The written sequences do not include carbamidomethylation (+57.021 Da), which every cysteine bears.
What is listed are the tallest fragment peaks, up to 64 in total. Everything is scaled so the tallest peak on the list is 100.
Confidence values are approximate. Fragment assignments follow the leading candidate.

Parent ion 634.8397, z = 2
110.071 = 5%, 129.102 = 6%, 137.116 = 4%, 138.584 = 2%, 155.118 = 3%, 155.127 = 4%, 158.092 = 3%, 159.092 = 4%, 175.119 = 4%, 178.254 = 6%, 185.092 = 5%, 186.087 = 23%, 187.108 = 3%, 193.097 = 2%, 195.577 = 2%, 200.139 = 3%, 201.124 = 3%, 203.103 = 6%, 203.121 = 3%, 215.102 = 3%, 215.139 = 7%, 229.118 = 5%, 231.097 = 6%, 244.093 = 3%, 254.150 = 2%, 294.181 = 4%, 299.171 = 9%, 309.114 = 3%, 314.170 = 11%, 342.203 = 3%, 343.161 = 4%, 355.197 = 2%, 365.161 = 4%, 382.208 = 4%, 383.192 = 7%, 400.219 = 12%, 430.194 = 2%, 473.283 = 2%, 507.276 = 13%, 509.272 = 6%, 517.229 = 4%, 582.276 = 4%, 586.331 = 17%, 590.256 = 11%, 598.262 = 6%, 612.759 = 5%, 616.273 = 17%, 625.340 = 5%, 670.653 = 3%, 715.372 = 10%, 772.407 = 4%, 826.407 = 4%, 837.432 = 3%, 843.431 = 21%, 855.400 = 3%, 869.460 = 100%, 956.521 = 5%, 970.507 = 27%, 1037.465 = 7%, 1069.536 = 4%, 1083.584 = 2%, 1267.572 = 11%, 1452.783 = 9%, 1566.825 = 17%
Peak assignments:
mz,ion
137.116,y1-H2O
155.127,y1
158.092,a2
186.087,b2
244.093,int. GAD
299.171,b3
343.161,int. DQV
382.208,b4-H2O
383.192,b4-NH3
400.219,b4
616.273,int. PFGADQ
625.340,y6
869.460,y8
970.507,y9
1083.584,y10
Peptide call: ANITPFGADQVK(+8.01)
Assignment confidence: very high
Also possible: none found
Calculated monoisotopic mass: 1267.6652 Da
Mass error: -0.3 ppm
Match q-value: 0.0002
Protein match: Solute carrier family 15 member 4 (SLC15A4, Q8N697)
Location: 173-184
Taxon: Homo sapiens
Measured neutral mass: 1267.665 Da

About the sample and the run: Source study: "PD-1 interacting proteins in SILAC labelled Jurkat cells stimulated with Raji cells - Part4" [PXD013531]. Species sampled: Homo sapiens. Recorded for this sample: strain: Jurkat T cells with heavy-labelled Raji B cells; material: PD-1-OST affinity-purified complexes from cell lysate; extract: Strep-Tactin affinity purification. Digested with trypsin. Measurements were performed with Orbitrap Fusion Lumos as the instrument. Peaks come from MaxQuant's processed lists, in which most multiply charged fragments are given as 1+.